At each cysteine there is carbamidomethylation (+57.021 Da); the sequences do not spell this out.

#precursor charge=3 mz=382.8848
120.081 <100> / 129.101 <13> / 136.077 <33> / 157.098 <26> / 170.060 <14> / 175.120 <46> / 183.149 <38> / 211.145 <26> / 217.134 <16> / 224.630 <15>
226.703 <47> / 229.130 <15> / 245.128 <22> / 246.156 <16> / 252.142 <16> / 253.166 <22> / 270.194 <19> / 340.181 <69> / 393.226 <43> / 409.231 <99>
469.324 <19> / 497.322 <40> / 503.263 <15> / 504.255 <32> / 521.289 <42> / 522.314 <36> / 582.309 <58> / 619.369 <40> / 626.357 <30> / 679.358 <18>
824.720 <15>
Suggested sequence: LRNLEQFAR (99%)
Molecular formula: C50H83N17O14; Theoretical neutral mass: 1145.6305 Da; Error: +1.8 ppm; Explained intensity: 41%; Bond coverage: 6 of 8; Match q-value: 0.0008; Protein: ATP-dependent RNA helicase DDX24 (DDX24, Q9GZR7); Neutral mass: 1145.633 Da
Interpreted peaks: 175.120 [y1] | 246.156 [y2] | 393.226 [y3] | 521.289 [y4] | 270.194 [b2] | 497.322 [b4] | 626.357 [b5] | 229.130 [y2-NH3] | 504.255 [y4-NH3] | 253.166 [b2-NH3] | 469.324 [a4] | 120.081 [immonium F]

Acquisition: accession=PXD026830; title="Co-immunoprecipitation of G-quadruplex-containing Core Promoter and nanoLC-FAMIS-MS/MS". This one is from Homo sapiens. The study asks how G-quadruplex structures in core promoter DNA influence transcription by identifying nuclear proteins that bind a biotin-labeled G4-forming core promoter DNA. Pull-downs with HEK293T nuclear extract were done with or without the G4-stabilizing ligand TMPyP4 (20 µM). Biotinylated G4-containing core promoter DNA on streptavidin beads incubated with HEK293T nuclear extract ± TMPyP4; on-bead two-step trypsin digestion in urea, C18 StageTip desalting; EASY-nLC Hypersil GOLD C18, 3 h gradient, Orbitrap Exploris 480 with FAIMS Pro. The sample: strain: HEK293T; material: nuclear extract; extract: pull-down with biotinylated G4-containing core promoter DNA; treatment: vehicle (DMSO). Cleavage enzyme: trypsin. Measured on Orbitrap Exploris 480 (HCD).